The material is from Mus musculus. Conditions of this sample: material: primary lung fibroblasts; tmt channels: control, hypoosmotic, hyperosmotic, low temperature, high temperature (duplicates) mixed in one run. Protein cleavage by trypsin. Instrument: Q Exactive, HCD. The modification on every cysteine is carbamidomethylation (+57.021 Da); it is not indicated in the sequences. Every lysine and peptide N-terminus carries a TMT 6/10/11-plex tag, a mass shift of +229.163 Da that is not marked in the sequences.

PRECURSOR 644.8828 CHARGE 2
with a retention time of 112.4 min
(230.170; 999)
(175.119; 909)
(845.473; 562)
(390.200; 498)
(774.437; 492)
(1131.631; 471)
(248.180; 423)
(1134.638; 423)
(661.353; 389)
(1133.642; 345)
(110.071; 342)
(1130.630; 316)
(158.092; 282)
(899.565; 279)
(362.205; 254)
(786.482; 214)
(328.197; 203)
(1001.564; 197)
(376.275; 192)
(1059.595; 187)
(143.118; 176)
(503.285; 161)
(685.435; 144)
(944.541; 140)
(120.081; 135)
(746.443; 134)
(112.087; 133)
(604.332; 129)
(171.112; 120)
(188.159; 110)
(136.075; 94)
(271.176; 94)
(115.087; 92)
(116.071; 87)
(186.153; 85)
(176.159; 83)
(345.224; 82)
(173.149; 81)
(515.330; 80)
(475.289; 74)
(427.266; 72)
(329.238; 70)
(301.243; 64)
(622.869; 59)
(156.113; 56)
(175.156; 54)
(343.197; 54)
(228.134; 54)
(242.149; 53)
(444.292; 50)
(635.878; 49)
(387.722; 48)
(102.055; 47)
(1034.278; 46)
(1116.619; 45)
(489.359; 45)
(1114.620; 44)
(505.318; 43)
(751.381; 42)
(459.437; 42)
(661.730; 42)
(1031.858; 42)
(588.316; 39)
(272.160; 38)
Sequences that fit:
* CLTGLAVGLR: confident, 99%
Mods: only the fixed ones
Elemental formula: C53[13C]4H102N15[15N]O15S
Monoisotopic mass: 1287.7536 Da
Share of listed intensity explained: 62%
Backbone bonds with an ion: 9 of 9
Protein's organism: Mus musculus
Precursor neutral mass: 1287.751 Da
Order taken from the database: none
Fragment assignments: 112.09 = imm. R-NH3, 143.12 = internal-GL-CO, 158.09 = y1-NH3, 171.11 = internal-GL, 175.12 = y1, 228.13 = internal-AVG, 230.17 = whole tag, 242.15 = internal-GLA, 271.18 = y2-NH3, 272.16 = internal-LTG, 328.20 = y3-NH3, 343.20 = internal-TGLA, 345.22 = y3, 362.21 = a1, 390.20 = b1, 427.27 = y4-NH3, 444.29 = y4, 475.29 = a2, 503.29 = b2, 515.33 = y5, 604.33 = b3, 635.88 = parent-H2O++, 661.35 = b4, 685.44 = y7, 746.44 = a5, 774.44 = b5, 786.48 = y8, 845.47 = b6, 899.57 = y9, 944.54 = b7, 1001.56 = b8